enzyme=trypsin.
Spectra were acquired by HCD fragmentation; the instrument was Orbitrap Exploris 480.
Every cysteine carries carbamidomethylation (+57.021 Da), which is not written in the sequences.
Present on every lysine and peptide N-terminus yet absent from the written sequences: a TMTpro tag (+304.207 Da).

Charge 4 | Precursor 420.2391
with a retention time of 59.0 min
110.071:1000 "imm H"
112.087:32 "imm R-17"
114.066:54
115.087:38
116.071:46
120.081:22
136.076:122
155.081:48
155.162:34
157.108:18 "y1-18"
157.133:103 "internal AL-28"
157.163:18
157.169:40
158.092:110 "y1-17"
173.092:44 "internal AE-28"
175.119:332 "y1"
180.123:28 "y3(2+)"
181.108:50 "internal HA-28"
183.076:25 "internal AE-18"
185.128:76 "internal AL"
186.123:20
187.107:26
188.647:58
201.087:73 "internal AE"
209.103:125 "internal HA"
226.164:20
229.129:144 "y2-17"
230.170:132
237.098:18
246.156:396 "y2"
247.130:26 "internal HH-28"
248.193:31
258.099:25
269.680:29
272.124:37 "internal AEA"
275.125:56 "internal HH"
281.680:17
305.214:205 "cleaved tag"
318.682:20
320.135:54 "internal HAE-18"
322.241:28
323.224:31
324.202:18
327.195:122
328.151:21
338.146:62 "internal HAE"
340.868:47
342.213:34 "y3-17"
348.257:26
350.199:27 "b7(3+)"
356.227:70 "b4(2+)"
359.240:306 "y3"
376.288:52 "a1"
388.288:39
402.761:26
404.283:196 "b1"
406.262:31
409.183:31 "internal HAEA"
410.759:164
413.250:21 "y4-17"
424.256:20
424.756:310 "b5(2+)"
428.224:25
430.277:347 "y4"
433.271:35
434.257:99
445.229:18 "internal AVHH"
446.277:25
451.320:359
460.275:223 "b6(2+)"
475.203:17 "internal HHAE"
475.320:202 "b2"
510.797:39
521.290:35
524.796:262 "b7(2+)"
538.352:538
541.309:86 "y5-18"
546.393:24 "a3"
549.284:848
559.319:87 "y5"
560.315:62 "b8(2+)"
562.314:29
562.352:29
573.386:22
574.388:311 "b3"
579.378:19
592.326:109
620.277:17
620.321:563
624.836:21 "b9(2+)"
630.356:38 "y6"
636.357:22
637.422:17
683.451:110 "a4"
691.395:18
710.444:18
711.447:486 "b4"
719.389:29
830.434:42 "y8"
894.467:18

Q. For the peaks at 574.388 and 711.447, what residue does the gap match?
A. The match is histidine (H): gap 137.059, residue mass 137.059.

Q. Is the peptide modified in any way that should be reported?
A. None to report.

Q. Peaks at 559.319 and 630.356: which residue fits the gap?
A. The match is alanine (A): gap 71.037, residue mass 71.037.

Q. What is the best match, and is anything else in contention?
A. VAVHHAEAEALAR (99%)

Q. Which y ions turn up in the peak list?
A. y1, y2, y3, y4, y5, y6 and y8.